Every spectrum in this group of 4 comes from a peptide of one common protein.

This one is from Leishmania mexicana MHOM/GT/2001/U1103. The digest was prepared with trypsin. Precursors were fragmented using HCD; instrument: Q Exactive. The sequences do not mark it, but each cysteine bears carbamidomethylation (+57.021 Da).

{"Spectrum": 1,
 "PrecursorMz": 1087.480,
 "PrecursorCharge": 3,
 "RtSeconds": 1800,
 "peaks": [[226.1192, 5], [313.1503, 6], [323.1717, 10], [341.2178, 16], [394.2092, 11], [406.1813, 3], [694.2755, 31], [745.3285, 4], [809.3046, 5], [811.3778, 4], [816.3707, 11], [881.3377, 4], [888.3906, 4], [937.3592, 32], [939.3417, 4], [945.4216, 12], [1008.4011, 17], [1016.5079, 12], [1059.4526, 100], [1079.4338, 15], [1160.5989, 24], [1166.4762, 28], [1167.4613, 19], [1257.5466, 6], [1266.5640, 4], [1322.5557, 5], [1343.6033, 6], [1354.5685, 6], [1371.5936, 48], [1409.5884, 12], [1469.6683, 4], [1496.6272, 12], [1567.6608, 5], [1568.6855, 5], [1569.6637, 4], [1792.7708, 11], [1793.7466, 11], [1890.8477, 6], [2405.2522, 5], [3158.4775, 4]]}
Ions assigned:
- y3 +ACR, 406.18
- y6 +CGA, 694.28
- y7 +D, 809.30
- y9 +GA, 937.36
- y10 +A, 1008.40
- y11 +A, 1079.43
- y12 +S, 1166.48
- y14 +GV, 1322.56
- y15 +S, 1409.59
- y16 +S, 1496.63
- y17 +A, 1567.66
- y19 +PQ, 1792.77
- y20^2+ +P, 945.42
- b6, 745.33
- b7 +A, 816.37
- b10 +AGD, 1059.45
- b12 +PT, 1257.55
- b13 +N, 1371.59
- b13-NH3, 1354.57
- a13, 1343.60
- int. PQ, 226.12
- int. PTN, 313.15
- int. PPQ, 323.17
- int. PPQA, 394.21
Call: CLERDAAAGDPTNPPQASSGVSAAGADCGAACR - 99%

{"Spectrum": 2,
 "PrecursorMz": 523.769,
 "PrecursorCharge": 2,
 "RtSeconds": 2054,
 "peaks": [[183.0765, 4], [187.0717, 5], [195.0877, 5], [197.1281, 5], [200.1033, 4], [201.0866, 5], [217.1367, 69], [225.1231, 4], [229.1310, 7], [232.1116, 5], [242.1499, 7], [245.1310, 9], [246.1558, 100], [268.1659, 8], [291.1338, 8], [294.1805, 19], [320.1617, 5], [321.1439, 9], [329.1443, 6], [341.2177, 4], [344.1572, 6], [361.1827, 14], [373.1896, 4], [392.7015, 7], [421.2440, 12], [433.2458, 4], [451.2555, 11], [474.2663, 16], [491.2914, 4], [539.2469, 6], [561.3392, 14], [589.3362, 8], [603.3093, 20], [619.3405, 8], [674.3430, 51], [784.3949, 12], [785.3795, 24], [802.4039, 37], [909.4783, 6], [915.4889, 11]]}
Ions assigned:
- y2 +AR, 246.16
- y3 +D, 361.18
- y4 +L, 474.27
- y5 +E, 603.31
- y6 +A, 674.34
- y7 +Q, 802.40
- y8 +L, 915.49
- b2 +ML, 245.13
- b3 +Q, 373.19
- y2-NH3, 229.13
- y3-NH3, 344.16
- y7-H2O, 784.39
- y7-NH3, 785.38
- y7-H2O^2+, 392.70
- a2, 217.14
- int. AE-H2O, 183.08
- int. DA, 187.07
- int. QA, 200.10
- int. AE, 201.09
- int. LQ, 242.15
- int. QAE, 329.14
Call: MLQAELDAR - 99%

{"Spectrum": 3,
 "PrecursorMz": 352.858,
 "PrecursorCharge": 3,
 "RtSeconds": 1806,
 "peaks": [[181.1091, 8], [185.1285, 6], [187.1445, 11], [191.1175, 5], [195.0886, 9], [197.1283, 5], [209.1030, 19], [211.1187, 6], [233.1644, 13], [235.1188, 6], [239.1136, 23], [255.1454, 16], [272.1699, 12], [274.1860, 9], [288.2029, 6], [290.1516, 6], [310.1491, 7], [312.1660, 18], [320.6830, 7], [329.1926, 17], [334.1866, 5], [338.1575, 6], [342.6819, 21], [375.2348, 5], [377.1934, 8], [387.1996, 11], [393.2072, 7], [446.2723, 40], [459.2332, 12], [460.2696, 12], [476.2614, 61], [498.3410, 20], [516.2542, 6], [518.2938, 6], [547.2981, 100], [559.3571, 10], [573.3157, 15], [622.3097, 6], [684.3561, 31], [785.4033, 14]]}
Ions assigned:
- y2 +PR, 272.17
- y3 +G, 329.19
- y4 +F, 476.26
- y5 +A, 547.30
- y6 +H, 684.36
- y6^2+, 342.68
- y2-NH3, 255.15
- y3-NH3, 312.17
- y4-NH3, 459.23
- int. HA-CO, 181.11
- int. AL, 185.13
- int. HA, 209.10
- int. TH-CO, 211.12
- int. TH, 239.11
- int. THA, 310.15
Call: SALTHAFGPR - 99%

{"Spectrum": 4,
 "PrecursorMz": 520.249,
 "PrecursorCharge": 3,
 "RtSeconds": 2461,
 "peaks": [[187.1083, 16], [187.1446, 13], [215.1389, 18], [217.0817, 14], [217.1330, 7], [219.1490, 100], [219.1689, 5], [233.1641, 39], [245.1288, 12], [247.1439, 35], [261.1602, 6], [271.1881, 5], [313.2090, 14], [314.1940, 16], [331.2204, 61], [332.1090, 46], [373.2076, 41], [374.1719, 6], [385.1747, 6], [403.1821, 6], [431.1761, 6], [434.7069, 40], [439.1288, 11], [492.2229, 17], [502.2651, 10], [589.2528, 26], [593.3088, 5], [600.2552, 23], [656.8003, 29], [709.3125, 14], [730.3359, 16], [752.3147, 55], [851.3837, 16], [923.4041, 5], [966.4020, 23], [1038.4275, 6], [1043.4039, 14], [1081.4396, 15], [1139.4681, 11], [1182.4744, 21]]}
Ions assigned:
- y2 +RR, 331.22
- y5^2+ +YCD, 385.17
- y6^2+ +V, 434.71
- y7^2+ +D, 492.22
- y9^2+ +TD, 600.26
- y10^2+ +I, 656.80
- y11^2+ +F, 730.34
- b2 +VF, 247.14
- y2-H2O, 313.21
- y2-NH3, 314.19
- y4-NH3, 589.25
- y5-NH3, 752.31
- y6-NH3, 851.38
- y7-NH3, 966.40
- y8-NH3, 1081.44
- y9-NH3, 1182.47
- a2, 219.15
- int. IT-CO, 187.14
- int. IT, 215.14
- int. TD, 217.08
- int. FI-CO, 233.16
- int. FI, 261.16
- int. TDD, 332.11
- int. TDDV, 431.18
- int. YCD, 439.13
Call: VFITDDVYCDRR - 99%

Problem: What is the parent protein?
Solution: Uncharacterized protein (LMXM_31_0380, E9B2F9).

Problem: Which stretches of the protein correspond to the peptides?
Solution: SALTHAFGPR (122-131), MLQAELDAR (171-179), CLERDAAAGDPTNPPQASSGVSAAGADCGAACR (394-426), VFITDDVYCDRR (461-472).

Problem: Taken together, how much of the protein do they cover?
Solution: They cover 12% of the protein, 64 of its 516 residues.